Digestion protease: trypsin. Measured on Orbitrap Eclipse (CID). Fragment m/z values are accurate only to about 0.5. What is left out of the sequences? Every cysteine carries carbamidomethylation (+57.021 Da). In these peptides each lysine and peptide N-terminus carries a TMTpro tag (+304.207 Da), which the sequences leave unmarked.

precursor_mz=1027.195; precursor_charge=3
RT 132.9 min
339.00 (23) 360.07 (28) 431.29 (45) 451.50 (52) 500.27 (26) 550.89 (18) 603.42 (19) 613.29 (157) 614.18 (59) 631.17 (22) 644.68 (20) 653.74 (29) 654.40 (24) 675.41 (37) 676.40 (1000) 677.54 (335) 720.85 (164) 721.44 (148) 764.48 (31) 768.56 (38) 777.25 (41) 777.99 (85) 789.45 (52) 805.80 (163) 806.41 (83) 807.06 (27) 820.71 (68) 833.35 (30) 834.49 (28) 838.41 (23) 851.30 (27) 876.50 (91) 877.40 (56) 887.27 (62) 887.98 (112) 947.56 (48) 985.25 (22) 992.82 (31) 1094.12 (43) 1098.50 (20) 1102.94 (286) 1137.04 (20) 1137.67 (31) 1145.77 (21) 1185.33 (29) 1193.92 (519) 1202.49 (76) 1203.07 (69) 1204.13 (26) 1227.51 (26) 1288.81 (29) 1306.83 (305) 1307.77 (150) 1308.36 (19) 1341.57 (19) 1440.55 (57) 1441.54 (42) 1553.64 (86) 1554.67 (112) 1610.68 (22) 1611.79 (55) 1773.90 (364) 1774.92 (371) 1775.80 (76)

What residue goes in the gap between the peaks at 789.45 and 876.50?
The interval measures 87.05 and matches serine (S), residue mass 87.03.

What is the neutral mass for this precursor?
3078.563 Da. Working: subtract the proton mass 1.00728 from the m/z, then multiply by 3.

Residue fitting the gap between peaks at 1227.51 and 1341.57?
Gap of 114.06 observed, consistent with residue mass 114.04 for asparagine (N).

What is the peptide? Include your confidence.
1. GCDSNFIENVLGYPDFASIPQK, 0.99

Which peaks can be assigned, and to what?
[(676.40, "y3+"), (1193.92, "b19-H2O++"), (1774.92, "b13+ iso1"), (1773.90, "b13+"), (677.54, "y3+ iso1"), (1306.83, "y9+"), (1102.94, "b17++"), (720.85, "b10++"), (805.80, "b12++"), (1307.77, "y9+ iso1"), (876.50, "y5+"), (1553.64, "b11+"), (1202.49, "b19++"), (820.71, "y12++"), (1440.55, "b10+"), (877.40, "y5+ iso1"), (789.45, "y4+"), (947.56, "y6+"), (1441.54, "b10+ iso1"), (777.25, "b11++"), (768.56, "b11-H2O++"), (653.74, "y9++"), (1288.81, "y9-H2O+"), (1227.51, "b8+"), (838.41, "b5+"), (985.25, "b6+"), (1610.68, "b12+"), (1098.50, "b7+"), (1341.57, "b9+")]

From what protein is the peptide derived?
SEC24 homolog B, COPII coat complex component (Sec24b, Q80ZX0), residues 1157 to 1178.

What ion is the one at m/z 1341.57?
At m/z 1341.57: b9+, corresponding to the first 9 residues (GCDSNFIEN), charge 1+.

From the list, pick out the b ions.
b5, b6, b7, b8, b9, b10, b11, b12, b13, b17 and b19.